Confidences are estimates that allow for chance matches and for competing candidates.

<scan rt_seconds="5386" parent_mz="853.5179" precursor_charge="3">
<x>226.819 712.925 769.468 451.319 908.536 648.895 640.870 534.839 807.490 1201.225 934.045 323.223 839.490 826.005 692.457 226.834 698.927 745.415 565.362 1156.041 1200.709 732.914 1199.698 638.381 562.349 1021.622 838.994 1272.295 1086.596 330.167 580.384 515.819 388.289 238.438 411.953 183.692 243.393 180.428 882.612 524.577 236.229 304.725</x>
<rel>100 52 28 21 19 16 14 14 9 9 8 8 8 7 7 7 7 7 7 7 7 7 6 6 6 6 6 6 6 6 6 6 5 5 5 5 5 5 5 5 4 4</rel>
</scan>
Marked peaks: 451.319 is y1, 692.457 is y3, 807.490 is y4, 908.536 is y5, 1021.622 is y6, 534.839 is b4^2, 648.895 is b6^2, 712.925 is b7^2, 769.468 is b8^2, 826.005 is b9^2, 934.045 is b11^2, 562.349 is y2-NH3, 330.167 is internal LTD
Candidates, best first:
  (tmtpro)-SK(tmtpro)LMVEQILTDLQK(tmtpro): 99%
PTMs: a TMTpro tag on the N-terminus, a TMTpro tag on K2 and a TMTpro tag on K14
Elemental formula: C96[13C]21H203N21[15N]6O32S
Theoretical neutral mass: 2557.5335 Da
Explained intensity: 42%
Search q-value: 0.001
Stretches of unproven order: S1-M4, V5-E6, L12-Q13

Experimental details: For digestion, trypsin was used. Instrument used: Orbitrap Fusion Lumos.